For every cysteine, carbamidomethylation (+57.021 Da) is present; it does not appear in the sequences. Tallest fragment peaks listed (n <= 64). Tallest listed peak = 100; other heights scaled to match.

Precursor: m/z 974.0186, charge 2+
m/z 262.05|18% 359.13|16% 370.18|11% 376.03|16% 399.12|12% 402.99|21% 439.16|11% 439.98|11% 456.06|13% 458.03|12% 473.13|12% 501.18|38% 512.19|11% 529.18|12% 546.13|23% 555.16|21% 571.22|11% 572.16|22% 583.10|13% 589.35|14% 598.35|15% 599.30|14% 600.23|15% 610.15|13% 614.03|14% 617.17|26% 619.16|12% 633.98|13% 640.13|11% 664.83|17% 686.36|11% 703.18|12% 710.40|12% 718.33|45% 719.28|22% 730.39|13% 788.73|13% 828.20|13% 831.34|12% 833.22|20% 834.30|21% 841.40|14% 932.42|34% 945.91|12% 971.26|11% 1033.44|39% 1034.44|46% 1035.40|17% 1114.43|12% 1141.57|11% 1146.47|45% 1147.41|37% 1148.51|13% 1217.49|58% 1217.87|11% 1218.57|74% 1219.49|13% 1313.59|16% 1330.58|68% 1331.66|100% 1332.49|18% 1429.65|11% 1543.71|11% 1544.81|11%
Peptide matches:
1. AANFNVLALTVDTITGGNR - confident
Elemental formula: C84H139N25O28
Theoretical neutral mass: 1946.0221 Da
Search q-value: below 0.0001
Protein match: L-lactate dehydrogenase (Cytochrome) (Tery_2488, Q111X9)
Species: Trichodesmium erythraeum
Order not shown by the fragments: A1-F4, T13-T15, G16-R19
What each peak is:
402.99 → y4
718.33 → y7 +TIT
833.22 → y8 +D
932.42 → y9 +V
1033.44 → y10 +T
1146.47 → y11 +L
1217.49 → y12 +A
1330.58 → y13 +L
1429.65 → y14 +V
1543.71 → y15 +N
730.39 → b7
1114.43 → b11
501.18 → b5-NH3
376.03 → a4
600.23 → y6-NH3 or b6-NH3
617.17 → y6 or b6
1313.59 → b13-NH3 or y13-NH3
719.28 → y7 M+1
1147.41 → y11 M+1
1544.81 → y15 M+1

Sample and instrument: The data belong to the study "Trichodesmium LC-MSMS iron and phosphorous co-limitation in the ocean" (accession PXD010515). The sample material stems from Trichodesmium erythraeum IMS101. Sample conditions: strain: IMS101. Protein digestion was performed with trypsin. The spectra were recorded on Orbitrap Fusion. The fragment scans are low resolution (about ±0.5 m/z).